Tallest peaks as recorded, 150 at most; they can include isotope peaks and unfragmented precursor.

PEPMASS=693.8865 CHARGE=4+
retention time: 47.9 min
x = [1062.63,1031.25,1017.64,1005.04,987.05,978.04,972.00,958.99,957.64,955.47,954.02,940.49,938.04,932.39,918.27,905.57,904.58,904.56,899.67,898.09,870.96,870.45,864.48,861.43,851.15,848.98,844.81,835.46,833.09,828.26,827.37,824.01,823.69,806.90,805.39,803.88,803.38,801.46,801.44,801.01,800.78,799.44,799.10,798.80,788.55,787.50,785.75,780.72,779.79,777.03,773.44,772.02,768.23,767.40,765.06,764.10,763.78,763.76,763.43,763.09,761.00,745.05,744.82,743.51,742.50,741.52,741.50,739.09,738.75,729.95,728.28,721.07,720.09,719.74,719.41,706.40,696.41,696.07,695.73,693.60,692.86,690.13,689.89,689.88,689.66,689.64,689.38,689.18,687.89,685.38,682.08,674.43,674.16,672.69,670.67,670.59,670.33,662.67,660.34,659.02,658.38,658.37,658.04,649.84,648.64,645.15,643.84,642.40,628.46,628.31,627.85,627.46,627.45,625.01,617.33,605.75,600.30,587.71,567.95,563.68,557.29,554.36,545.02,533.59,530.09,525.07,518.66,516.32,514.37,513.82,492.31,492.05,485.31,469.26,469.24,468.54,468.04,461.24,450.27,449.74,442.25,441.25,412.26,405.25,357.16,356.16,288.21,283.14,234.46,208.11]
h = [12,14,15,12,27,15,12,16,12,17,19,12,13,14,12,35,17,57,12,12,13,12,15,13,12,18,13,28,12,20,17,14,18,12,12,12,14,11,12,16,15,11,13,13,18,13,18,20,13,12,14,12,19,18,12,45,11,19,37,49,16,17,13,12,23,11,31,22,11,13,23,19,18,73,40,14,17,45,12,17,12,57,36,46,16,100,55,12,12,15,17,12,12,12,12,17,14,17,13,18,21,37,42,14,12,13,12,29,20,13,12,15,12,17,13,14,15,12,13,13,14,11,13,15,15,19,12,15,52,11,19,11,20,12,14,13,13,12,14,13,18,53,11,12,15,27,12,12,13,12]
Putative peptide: QPFLMAIPRNNTEDKLYNLLLLR - confident
Elemental formula: C126H206N34O34S | Theoretical neutral mass: 2771.5156 Da | Error: +0.5 ppm | Share of listed intensity explained: 34% | Bond coverage: 12 of 22 | Source protein: Ubiquitin carboxyl-terminal hydrolase 15 (Usp15, Q8R5H1) | Protein positions: 591-613 | Species: Mus musculus | Residues whose order the peaks leave open: Q1-F3, R9-K15, L22-R23
Annotation: 208.11 b2-18, 288.21 y2, 356.16 b3-17, 357.16 b3-17 M+1, 405.25 int KLY, 469.24 b4-17, 514.37 y4, 627.45 y5, 658.04 y16(3+), 658.38 y16(3+) M+1, 670.33 b6-18, 689.38 precursor-18(4+), 689.64 precursor-17(4+), 689.89 precursor-17(4+) M+1, 695.73 y17(3+), 719.41 y18(3+), 719.74 y18(3+) M+1, 741.50 y6, 742.50 y6 M+1, 743.51 y6 M+2, 763.09 y19(3+), 763.43 y19(3+) M+1, 763.76 y19(3+) M+2, 764.10 y19(3+) M+3, 773.44 a7, 800.78 y20(3+), 801.44 b7, 805.39 b14-18(2+), 904.56 y7, 905.57 y7 M+1, 938.04 y15(2+), 978.04 y16-17(2+), 1017.64 y8

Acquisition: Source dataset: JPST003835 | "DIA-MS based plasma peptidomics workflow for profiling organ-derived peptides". The sample under study is from Mus musculus. Experimental condition: material: cerebellum; extract: endogenous peptide extract. No protease was added before measurement. Instrument used: timsTOF HT.